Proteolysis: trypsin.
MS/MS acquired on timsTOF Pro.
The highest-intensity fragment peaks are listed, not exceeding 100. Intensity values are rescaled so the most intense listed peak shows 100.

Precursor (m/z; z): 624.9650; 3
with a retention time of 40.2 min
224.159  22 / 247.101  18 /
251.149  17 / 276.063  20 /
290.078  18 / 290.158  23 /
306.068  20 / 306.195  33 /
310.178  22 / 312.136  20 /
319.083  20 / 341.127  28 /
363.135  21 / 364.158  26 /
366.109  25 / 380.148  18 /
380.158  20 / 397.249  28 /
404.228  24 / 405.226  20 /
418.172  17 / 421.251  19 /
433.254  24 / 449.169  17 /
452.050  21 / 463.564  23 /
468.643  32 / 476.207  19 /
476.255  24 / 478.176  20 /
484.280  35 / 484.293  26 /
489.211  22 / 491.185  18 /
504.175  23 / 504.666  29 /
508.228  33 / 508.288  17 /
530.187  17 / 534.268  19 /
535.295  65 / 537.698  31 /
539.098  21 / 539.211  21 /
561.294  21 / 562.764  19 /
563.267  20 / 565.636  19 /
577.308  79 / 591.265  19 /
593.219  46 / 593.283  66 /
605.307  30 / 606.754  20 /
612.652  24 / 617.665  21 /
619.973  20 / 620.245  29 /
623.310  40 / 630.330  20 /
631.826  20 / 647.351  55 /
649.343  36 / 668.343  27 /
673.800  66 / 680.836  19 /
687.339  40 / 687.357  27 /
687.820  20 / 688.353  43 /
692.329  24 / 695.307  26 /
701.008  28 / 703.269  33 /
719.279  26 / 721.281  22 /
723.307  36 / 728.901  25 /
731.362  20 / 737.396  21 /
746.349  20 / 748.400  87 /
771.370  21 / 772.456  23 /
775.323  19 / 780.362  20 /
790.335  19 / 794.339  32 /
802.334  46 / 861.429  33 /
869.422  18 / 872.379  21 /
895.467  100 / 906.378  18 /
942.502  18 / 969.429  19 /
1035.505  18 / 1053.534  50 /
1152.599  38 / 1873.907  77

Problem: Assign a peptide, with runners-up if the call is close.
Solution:
* TETNM[Oxidation]QVASFTYSHIK (confidence 99%)

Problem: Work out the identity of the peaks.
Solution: 397.249 [y3]; 484.293 [y4]; 647.351 [y5]; 748.400 [y6]; 895.467 [y7]; 1053.534 [y9]; 1152.599 [y10]; 771.370 [y13^2]; 593.219 [b5]; 721.281 [b6]; 630.330 [y5-NH3]; 731.362 [y6-NH3]; 631.826 [y11-H2O^2]; 703.269 [b6-H2O]; 802.334 [b7-H2O]; 363.135 [int TNM[Oxidation]]; 489.211 [int NM[Oxidation]QV]

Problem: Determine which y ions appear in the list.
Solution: y3, y4, y5, y6, y7, y9, y10 and y13.

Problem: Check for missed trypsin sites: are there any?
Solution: No missed sites.

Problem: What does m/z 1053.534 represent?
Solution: The ion y9 accounts for m/z 1053.534: the last 9 residues (ASFTYSHIK), charge 1+.